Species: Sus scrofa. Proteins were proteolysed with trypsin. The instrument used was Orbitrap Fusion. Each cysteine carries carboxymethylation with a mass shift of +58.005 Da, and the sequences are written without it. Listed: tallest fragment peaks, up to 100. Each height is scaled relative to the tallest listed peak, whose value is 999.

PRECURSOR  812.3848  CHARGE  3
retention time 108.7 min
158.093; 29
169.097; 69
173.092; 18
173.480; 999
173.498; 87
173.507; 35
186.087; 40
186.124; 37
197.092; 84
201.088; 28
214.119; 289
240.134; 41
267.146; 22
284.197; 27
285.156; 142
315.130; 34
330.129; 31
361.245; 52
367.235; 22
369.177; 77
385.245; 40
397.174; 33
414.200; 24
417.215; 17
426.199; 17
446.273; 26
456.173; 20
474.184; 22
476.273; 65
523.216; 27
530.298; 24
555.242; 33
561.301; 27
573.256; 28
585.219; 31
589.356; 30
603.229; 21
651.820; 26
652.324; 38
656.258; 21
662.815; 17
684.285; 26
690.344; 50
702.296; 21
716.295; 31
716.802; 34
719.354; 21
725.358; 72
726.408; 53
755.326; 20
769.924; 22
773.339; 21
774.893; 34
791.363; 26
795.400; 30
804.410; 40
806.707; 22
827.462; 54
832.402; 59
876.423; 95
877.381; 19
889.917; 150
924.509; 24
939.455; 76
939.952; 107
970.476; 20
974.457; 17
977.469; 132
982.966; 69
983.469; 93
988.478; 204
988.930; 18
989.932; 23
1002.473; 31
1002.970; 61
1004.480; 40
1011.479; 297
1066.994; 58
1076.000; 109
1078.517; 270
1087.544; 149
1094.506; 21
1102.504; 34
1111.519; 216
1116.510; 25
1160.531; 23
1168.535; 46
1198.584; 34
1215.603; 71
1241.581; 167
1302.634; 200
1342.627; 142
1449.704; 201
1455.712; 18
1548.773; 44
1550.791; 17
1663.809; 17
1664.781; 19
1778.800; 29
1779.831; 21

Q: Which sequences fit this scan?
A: VNAEGSVDDVFSQVCTHLDTLK, almost certain, 99%

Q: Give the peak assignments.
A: 1011.479 [y18 2+]; 214.119 [b2]; 1111.519 [y20 2+]; 988.478 [y8]; 1449.704 [y12]; 1302.634 [y11]; 889.917 [y15 2+]; 1087.544 [y9]; 285.156 [b3]; 1076.000 [y19 2+]; 939.952 [y16 2+ iso1]; 983.469 [y17 2+ iso1]; 197.092 [b2-NH3]; 939.455 [y16 2+]; 725.358 [y12 2+]; 1215.603 [y10]; 982.966 [y17 2+]; 476.273 [y4]; 1002.970 [y18-NH3 2+]; 832.402 [y14 2+]; 1066.994 [y19-H2O 2+]; 827.462 [y7]; 726.408 [y6]; 361.245 [y3]; 1168.535 [y21 2+]; 1548.773 [y13]; 186.087 [NA internal]; 652.324 [y11 2+ iso1]; 186.124 [a2]; 315.130 [NAE internal]; 1198.584 [y10-NH3]; 774.893 [y13 2+]; 1102.504 [y20-H2O 2+]; 397.174 [b4-NH3]; 330.129 [VDD internal]; 1002.473 [y18-H2O 2+]; 589.356 [y5]; 158.093 [NA-CO internal]; 201.088 [AE internal]; 651.820 [y11 2+]; 414.200 [b4]; 267.146 [b3-H2O]; 806.707 [p-NH3 3+]; 755.326 [b8-NH3]; 173.092 [AE-CO internal]; 1663.809 [y14]; 974.457 [y17-NH3 2+]

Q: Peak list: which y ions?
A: y3, y4, y5, y6, y7, y8, y9, y10, y11, y12, y13, y14, y15, y16, y17, y18, y19, y20 and y21.